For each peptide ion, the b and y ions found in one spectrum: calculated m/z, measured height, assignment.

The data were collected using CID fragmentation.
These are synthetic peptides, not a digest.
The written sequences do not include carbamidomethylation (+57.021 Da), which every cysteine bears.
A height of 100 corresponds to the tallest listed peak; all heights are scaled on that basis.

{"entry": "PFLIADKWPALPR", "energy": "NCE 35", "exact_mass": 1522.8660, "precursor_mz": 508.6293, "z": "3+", "peaks": [[175.119, 2, "y1"], [245.128, 18, "b2"], [272.172, 5, "y2"], [277.176, 29, "y5^2+"], [358.213, 15, "b3"], [370.216, 15, "y6^2+"], [385.256, 10, "y3"], [393.231, 1, "b7^2+"], [434.264, 6, "y7^2+"], [456.293, 15, "y4"], [471.297, 10, "b4"], [486.271, 40, "b8^2+"], [491.777, 8, "y8^2+"], [527.296, 17, "y9^2+"], [534.797, 4, "b9^2+"], [542.334, 5, "b5"], [553.346, 100, "y5"], [570.316, 4, "b10^2+"], [583.838, 28, "y10^2+"], [626.858, 3, "b11^2+"], [640.380, 59, "y11^2+"], [657.361, 10, "b6"], [675.384, 2, "b12^2+"], [713.914, 23, "y12^2+"], [739.425, 10, "y6"], [785.456, 18, "b7"], [971.535, 12, "b8"]]}

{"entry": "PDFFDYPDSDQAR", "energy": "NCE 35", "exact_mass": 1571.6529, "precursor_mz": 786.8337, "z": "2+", "peaks": [[246.156, 2, "y2"], [360.155, 16, "b3"], [374.215, 24, "y3"], [476.212, 2, "y8^2+"], [489.242, 4, "y4"], [507.224, 12, "b4"], [576.274, 94, "y5"], [622.251, 68, "b5"], [680.794, 6, "y11^2+"], [691.301, 8, "y6"], [882.367, 2, "b7"], [951.417, 100, "y8"], [997.394, 11, "b8"], [1066.444, 50, "y9"], [1084.426, 2, "b9"], [1199.453, 8, "b10"], [1213.512, 22, "y10"], [1327.511, 1, "b11"], [1360.580, 11, "y11"], [1398.548, 2, "b12"], [1475.607, 3, "y12"]]}

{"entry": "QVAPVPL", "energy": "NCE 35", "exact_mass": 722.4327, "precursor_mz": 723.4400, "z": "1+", "peaks": [[228.134, 4, "b2"], [229.155, 33, "y2"], [299.171, 9, "b3"], [396.224, 12, "b4"], [425.276, 56, "y4"], [495.293, 100, "b5"], [496.313, 28, "y5"], [592.345, 3, "b6"]]}

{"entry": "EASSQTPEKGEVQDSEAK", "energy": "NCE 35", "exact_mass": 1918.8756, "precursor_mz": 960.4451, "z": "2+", "peaks": [[434.225, 33, "y4"], [549.251, 12, "y5"], [604.257, 5, "b6"], [658.820, 10, "y12^2+"], [677.310, 7, "y6"], [743.836, 2, "b14^2+"], [776.378, 26, "y7"], [816.889, 5, "y15^2+"], [830.353, 5, "b8"], [851.874, 7, "b16^2+"], [860.405, 36, "y16^2+"], [887.392, 5, "b17^2+"], [895.924, 38, "y17^2+"], [905.421, 7, "y8"], [1090.537, 24, "y10"], [1144.512, 17, "b11"], [1219.580, 5, "y11"], [1243.580, 12, "b12"], [1316.633, 100, "y12"], [1371.639, 7, "b13"], [1417.681, 21, "y13"], [1486.666, 33, "b14"], [1573.698, 2, "b15"], [1702.740, 17, "b16"], [1773.777, 5, "b17"]]}

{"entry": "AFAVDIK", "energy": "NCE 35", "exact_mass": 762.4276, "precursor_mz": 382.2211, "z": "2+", "peaks": [[147.113, 2, "y1"], [219.113, 37, "b2"], [260.197, 17, "y2"], [273.168, 1, "y5^2+"], [290.150, 9, "b3"], [346.703, 5, "y6^2+"], [375.224, 17, "y3"], [474.292, 9, "y4"], [504.245, 34, "b5"], [545.329, 100, "y5"], [617.329, 3, "b6"], [692.398, 2, "y6"]]}

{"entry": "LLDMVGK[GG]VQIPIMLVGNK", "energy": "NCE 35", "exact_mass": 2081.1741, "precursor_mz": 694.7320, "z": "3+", "peaks": [[227.175, 4, "b2"], [261.156, 2, "y2"], [318.177, 3, "y3"], [342.202, 8, "b3"], [417.246, 3, "y4"], [436.257, 33, "y8^2+"], [473.243, 7, "b4"], [485.773, 13, "b8^2+"], [492.799, 9, "y9^2+"], [530.330, 4, "y5"], [549.802, 10, "b9^2+"], [556.828, 5, "y10^2+"], [572.311, 29, "b5"], [606.344, 30, "b10^2+"], [629.333, 25, "b6"], [654.871, 4, "b11^2+"], [661.370, 13, "y6"], [711.413, 2, "b12^2+"], [727.432, 5, "y12^2+"], [755.942, 39, "y13^2+"], [774.454, 5, "y7"], [776.933, 1, "b13^2+"], [805.477, 8, "y14^2+"], [833.475, 4, "b14^2+"], [871.507, 100, "y8"], [883.009, 3, "b15^2+"], [911.520, 3, "b16^2+"], [928.510, 85, "y16^2+"], [968.542, 3, "b17^2+"], [970.539, 6, "b8"], [984.591, 10, "y9"], [1098.598, 5, "b9"], [1112.650, 5, "y10"], [1211.718, 13, "y11"]]}

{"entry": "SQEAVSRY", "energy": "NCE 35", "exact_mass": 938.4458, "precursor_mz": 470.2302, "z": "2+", "peaks": [[182.081, 24, "y1"], [216.098, 55, "b2"], [338.182, 10, "y2"], [345.140, 25, "b3"], [362.685, 3, "y6^2+"], [379.693, 40, "b7^2+"], [416.178, 22, "b4"], [425.214, 61, "y3"], [426.714, 16, "y7^2+"], [515.246, 27, "b5"], [524.283, 36, "y4"], [595.320, 50, "y5"], [602.278, 4, "b6"], [724.362, 100, "y6"], [758.379, 40, "b7"]]}

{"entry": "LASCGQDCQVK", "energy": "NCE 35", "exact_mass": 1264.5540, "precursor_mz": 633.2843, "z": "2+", "peaks": [[185.128, 2, "b2"], [246.181, 3, "y2"], [272.160, 3, "b3"], [374.240, 2, "y3"], [432.191, 3, "b4"], [489.213, 2, "b5"], [497.708, 15, "y8^2+"], [534.270, 14, "y4"], [541.224, 100, "y9^2+"], [576.742, 7, "y10^2+"], [617.271, 4, "b6"], [649.297, 16, "y5"], [732.298, 7, "b7"], [777.356, 8, "y6"], [834.377, 35, "y7"], [892.329, 1, "b8"], [994.408, 11, "y8"], [1020.387, 3, "b9"], [1081.440, 18, "y9"], [1119.456, 10, "b10"]]}

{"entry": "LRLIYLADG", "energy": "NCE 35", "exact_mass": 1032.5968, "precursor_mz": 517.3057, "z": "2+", "peaks": [[191.066, 15, "y2"], [248.684, 2, "b4^2+"], [262.103, 9, "y3"], [270.192, 2, "b2"], [375.187, 10, "y4"], [383.277, 2, "b3"], [386.758, 8, "b6^2+"], [422.276, 21, "b7^2+"], [460.764, 12, "y8^2+"], [479.790, 100, "b8^2+"], [496.361, 33, "b4"], [538.251, 16, "y5"], [651.335, 4, "y6"], [659.424, 24, "b5"], [764.419, 3, "y7"], [772.508, 34, "b6"], [843.545, 54, "b7"], [920.520, 1, "y8"]]}